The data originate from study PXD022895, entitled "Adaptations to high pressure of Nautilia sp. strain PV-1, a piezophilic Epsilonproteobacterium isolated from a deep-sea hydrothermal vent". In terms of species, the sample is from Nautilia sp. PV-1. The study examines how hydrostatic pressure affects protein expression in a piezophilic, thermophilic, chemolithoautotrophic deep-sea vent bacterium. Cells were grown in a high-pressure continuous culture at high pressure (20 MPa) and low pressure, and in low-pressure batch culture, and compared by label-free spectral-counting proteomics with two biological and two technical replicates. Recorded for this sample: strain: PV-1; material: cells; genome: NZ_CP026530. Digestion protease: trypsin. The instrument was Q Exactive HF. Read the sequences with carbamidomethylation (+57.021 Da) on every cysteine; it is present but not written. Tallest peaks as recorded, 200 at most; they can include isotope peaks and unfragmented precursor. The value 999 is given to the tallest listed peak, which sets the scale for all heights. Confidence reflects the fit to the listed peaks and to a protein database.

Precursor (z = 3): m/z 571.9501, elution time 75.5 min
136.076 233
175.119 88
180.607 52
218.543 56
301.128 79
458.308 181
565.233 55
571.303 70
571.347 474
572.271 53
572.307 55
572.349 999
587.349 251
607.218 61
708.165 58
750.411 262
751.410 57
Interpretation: YHPHGDSAVYEALVR 90%
PTMs: none
Calculated monoisotopic mass: 1712.8271 Da
Error: +0.8 ppm
Matched intensity: 39%
Bonds covered: 5 of 14
Matched peaks:
136.076 immonium Y
175.119 y1
301.128 b2
458.308 y4
565.233 internal PHGDSA
587.349 y5
750.411 y6
751.410 y6 isotope